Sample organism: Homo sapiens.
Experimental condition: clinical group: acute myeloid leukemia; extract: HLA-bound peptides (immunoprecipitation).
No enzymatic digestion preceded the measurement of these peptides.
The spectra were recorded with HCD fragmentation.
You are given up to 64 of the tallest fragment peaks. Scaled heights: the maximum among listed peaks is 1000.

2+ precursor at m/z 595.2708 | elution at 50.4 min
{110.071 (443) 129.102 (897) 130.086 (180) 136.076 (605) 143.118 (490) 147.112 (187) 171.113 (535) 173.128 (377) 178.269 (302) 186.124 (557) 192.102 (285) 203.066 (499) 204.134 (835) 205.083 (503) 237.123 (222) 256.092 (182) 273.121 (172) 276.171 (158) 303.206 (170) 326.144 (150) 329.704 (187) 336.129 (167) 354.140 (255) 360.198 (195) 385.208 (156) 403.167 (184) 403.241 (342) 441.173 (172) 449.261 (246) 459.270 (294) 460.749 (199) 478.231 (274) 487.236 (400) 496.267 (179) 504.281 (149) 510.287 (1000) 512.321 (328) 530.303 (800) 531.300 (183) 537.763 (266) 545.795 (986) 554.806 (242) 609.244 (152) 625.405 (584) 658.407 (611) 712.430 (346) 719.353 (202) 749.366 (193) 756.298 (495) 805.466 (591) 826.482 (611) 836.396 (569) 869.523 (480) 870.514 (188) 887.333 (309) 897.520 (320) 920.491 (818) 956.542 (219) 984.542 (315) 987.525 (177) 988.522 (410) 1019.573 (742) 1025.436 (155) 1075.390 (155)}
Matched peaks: y1-H2O = 129.10, y2 = 204.13, y7 = 836.40, y2-H2O = 186.12, b6 = 756.30, immonium H = 110.07, y8²⁺ = 487.24, b7 = 887.33, y8-H2O²⁺ = 478.23, y9²⁺ = 537.76, b3 = 354.14, y6 = 749.37, y1 = 147.11, y1-NH3 = 130.09, b4 = 441.17, y3 = 303.21, b3-H2O = 336.13, b5-H2O = 609.24, a3 = 326.14
Possible identities:
- DTHSWEMVGK | 0.99
PTMs: none
Formula: C51H76N14O17S
Mass error: +3.1 ppm
Source protein: Ubiquitin-associated protein 2-like (UBAP2L, Q14157)
Observed mass: 1188.527 Da